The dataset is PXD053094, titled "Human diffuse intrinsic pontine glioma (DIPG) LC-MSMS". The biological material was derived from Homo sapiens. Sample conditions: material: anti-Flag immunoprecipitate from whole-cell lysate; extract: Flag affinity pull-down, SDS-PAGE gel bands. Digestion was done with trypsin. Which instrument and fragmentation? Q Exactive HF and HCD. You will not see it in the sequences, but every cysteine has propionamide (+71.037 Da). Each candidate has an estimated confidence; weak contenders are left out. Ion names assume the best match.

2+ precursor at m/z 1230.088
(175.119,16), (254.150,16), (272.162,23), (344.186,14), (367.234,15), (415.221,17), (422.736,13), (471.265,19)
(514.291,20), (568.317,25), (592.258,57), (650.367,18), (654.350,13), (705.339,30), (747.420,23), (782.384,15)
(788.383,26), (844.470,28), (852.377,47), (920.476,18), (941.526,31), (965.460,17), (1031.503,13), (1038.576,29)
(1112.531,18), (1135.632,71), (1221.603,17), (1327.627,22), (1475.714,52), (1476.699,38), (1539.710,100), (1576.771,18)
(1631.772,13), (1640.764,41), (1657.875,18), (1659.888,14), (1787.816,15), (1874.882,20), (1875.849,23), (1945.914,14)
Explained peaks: 592.258: y(6) | 705.339: y(7) +I | 852.377: y(8) +M(+15.99) | 965.460: y(9) +I | 1112.531: y(10) +F | 1327.627: y(12) +SQ | 1539.710: y(14) +PD | 1640.764: y(15) +T | 1787.816: y(16) +F | 1874.882: y(17) +S | 1945.914: y(18) +A | 272.162: b(3) +AVT | 514.291: b(5) +LE | 920.476: b(9) | 788.383: y(8)-CH4SO | 1475.714: y(14)-CH4SO | 254.150: b(3)-H2O | 367.234: b(4)-H2O | 654.350: b(7)-H2O | 1476.699: b(14)-H2O | 344.186: TLE internal | 415.221: TLEA internal
Ranked matches: {"AVTLEASFTPDSQFIM(+15.99)IGSEDGK": "secure"}
Theoretical neutral mass: 2458.1574 Da; Bonds covered: 12 of 22; Protein match: WD repeat-containing protein 82 (WDR82, Q6UXN9); Organism: Homo sapiens; Observed mass: 2458.161 Da; Stretches of unproven order: A1-T3, L4-E5, P10-D11, S12-Q13, G18-K23